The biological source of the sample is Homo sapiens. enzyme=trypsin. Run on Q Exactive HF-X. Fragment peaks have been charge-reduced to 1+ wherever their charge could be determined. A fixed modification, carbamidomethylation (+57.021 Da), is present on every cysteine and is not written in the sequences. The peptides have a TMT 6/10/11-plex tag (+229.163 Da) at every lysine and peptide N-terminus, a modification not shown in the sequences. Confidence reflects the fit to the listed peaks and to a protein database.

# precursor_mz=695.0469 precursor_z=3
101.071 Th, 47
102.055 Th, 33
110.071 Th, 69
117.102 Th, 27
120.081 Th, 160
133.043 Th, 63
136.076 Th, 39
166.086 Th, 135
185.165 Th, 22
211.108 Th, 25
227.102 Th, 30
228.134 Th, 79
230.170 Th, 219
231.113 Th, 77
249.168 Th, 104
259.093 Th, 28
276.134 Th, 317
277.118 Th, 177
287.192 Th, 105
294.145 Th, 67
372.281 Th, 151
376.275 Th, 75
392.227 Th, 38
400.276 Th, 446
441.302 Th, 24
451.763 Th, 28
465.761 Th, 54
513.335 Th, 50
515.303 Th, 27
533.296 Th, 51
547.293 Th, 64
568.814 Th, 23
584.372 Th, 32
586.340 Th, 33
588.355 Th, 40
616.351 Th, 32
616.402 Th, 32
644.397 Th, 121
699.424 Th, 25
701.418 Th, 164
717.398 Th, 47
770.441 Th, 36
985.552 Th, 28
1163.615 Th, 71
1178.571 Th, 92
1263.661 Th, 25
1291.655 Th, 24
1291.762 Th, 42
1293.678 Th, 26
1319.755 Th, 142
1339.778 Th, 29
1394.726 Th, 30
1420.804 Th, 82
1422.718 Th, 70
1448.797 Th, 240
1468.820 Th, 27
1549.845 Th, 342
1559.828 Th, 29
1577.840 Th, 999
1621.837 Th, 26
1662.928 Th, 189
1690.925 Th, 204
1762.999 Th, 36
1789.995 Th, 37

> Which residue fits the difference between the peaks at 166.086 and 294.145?
Between the peaks lies a gap of 128.059, matching glutamine (Q), for which the residue mass is 128.059.

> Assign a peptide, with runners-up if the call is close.
1. GLPFGCTKEEIVQF (99%)

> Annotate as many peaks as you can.
166.086 = y1; 294.145 = y2; 287.192 = b1; 400.276 = b2; 644.397 = b4; 701.418 = b5; 1319.755 = b8; 1448.797 = b9; 1577.840 = b10; 1690.925 = b11; 1789.995 = b12; 276.134 = y2-18; 277.118 = y2-17; 1422.718 = y10-17; 1559.828 = b10-18; 372.281 = a2; 616.402 = a4; 1291.762 = a8; 1420.804 = a9; 1549.845 = a10; 1662.928 = a11; 228.134 = VQ internal; 259.093 = EE internal; 588.355 = TKE internal; 616.351 = KEE internal; 717.398 = TKEE internal; 101.071 = immonium Q; 102.055 = immonium E; 120.081 = immonium F; 133.043 = immonium C(cam); 230.170 = tag ion